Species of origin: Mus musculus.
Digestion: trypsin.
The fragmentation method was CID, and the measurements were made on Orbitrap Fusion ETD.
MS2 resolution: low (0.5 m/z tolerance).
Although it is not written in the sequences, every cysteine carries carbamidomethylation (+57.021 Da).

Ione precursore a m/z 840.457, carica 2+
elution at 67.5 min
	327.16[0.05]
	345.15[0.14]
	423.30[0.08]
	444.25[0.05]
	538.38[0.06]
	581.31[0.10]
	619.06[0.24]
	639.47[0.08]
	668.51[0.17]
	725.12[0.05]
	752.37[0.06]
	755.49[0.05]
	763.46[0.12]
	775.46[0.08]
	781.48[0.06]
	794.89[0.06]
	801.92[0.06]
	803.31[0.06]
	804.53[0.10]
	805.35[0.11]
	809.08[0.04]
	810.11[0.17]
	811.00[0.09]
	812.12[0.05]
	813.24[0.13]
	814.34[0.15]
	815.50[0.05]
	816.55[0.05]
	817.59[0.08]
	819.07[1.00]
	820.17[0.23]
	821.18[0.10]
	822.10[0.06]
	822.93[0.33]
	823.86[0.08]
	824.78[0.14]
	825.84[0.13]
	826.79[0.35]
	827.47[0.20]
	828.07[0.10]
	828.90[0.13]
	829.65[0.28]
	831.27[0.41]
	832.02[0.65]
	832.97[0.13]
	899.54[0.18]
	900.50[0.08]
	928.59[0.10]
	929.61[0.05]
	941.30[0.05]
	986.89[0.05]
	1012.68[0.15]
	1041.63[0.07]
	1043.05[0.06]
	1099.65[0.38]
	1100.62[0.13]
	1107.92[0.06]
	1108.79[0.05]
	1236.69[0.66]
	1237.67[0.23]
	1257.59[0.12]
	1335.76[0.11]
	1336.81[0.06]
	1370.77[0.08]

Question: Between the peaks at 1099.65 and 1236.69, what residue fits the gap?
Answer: Delta = 137.04; match: histidine (H) (residue mass 137.06).

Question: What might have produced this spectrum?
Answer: [Carbamyl]-STLVHSLFLTDLYK
Certainty: 85%
Not ruled out: anything else (confidence 15%)

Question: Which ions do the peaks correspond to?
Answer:
y3 423.30
y4 538.38
y5 639.47
y6 752.37
y7 899.54
y8 1012.68
y9 1099.65
y10 1236.69
y10²⁺ 619.06
y11 1335.76
y12²⁺ 725.12
y13²⁺ 775.46
b3 345.15
b4 444.25
b5 581.31
b7 781.48
b8 928.59
b9 1041.63
b11 1257.59
b12 1370.77
b3-H2O 327.16
b7-H2O 763.46
b6 or y11²⁺ 668.51
precursor-H2O²⁺ 831.27
b8 13C 929.61
y9 13C 1100.62
y10 13C 1237.67
y11 13C 1336.81

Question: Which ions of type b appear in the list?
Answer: b3, b4, b5, b7, b8, b9, b11 and b12.

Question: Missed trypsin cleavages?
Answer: No site was missed.